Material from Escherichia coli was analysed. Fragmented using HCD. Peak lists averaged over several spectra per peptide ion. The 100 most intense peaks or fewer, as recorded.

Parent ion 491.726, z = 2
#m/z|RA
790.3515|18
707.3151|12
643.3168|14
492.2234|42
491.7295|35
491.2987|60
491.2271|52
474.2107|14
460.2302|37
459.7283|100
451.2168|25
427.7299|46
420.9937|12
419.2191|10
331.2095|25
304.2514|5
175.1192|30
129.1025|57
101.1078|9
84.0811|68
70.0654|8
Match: KM(ox)NM(ox)DGVR, fairly confident, 90%
Chemical formula: C37H67N13O14S2
Assigned peaks: 175.1192: y1+; 331.2095: y3+; 707.3151: y6+; 643.3168: y6-CH4SO+; 790.3515: b7-H2O+; 101.1078: a1+; 459.7283: parent-CH4SO++; 491.7295: parent++; 84.0811: immonium K-NH3; 460.2302: parent-CH4SO++ M+1; 492.2234: parent++ M+1